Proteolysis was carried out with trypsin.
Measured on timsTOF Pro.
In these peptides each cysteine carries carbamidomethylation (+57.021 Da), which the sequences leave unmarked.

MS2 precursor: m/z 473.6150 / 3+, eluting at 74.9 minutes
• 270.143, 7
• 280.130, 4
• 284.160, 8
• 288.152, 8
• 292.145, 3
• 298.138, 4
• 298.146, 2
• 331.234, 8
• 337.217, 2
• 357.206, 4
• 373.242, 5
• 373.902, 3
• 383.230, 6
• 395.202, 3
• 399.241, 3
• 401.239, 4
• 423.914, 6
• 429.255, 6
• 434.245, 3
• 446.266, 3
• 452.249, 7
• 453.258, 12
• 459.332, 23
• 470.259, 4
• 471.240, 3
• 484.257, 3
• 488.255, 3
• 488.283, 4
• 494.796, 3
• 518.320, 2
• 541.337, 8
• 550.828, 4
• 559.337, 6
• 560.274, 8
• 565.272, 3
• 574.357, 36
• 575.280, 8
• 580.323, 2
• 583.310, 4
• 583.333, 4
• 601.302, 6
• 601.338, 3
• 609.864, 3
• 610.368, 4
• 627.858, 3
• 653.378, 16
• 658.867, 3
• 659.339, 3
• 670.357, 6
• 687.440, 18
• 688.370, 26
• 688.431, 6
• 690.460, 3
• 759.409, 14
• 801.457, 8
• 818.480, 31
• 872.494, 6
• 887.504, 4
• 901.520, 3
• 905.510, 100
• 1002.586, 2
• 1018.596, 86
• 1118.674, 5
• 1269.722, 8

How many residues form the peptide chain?
Number of residues: 13.

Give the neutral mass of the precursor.
1417.823 Da, which is the difference m/z − 1.00728 multiplied by 3.

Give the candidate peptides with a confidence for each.
LSTVISMIDKLAK
Confidence: confident, 99%

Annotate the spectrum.
m/z 284.160: b3-H2O
m/z 331.234: y3
m/z 373.242: a4
m/z 383.230: b4-H2O
m/z 401.239: b4
m/z 453.258: y8²⁺
m/z 459.332: y4
m/z 488.255: internal-MIDK
m/z 550.828: y10-NH3²⁺
m/z 559.337: y10²⁺
m/z 574.357: y5
m/z 601.338: b11²⁺
m/z 609.864: y11²⁺
m/z 610.368: y11²⁺ iso1
m/z 627.858: b12-H2O²⁺
m/z 653.378: y12²⁺
m/z 687.440: y6
m/z 801.457: y7-NH3
m/z 818.480: y7
m/z 887.504: y8-H2O
m/z 905.510: y8
m/z 1018.596: y9